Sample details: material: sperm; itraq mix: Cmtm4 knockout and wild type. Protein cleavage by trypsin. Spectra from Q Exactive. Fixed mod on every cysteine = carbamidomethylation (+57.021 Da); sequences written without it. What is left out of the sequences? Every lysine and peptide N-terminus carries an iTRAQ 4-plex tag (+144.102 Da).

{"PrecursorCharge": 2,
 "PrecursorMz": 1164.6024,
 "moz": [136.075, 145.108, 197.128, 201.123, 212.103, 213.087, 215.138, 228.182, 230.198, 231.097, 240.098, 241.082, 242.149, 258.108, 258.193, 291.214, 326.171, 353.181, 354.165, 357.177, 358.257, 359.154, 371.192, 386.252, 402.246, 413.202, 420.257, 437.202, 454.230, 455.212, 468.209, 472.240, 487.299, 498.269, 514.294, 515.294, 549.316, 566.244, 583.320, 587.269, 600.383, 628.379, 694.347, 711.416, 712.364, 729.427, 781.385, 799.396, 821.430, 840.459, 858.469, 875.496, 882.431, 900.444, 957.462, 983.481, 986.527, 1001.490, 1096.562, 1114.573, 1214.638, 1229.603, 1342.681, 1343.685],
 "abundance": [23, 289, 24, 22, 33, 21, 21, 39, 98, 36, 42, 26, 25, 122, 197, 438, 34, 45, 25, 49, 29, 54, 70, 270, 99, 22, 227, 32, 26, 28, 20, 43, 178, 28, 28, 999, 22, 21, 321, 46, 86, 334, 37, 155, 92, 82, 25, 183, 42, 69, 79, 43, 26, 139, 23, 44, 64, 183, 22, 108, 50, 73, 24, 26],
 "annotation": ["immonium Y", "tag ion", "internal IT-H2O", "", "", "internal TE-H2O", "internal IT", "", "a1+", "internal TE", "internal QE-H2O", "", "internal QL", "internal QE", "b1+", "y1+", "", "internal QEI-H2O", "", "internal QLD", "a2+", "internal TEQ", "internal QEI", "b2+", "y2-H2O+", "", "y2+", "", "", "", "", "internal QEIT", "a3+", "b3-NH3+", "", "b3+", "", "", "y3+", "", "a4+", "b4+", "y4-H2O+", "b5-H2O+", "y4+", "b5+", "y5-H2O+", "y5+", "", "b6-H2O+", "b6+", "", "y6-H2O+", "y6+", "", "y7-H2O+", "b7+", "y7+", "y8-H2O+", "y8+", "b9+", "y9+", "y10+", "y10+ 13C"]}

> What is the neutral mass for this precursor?
The value is 2327.190 Da, the product of (m/z − 1.00728) and 2.

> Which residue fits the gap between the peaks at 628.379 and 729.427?
The two peaks differ by 101.048; this matches threonine (T), residue mass 101.048.

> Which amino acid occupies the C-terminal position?
Lysine [K].

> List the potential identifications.
IQEITEQLDITTSEYEK
Posterior probability: 99%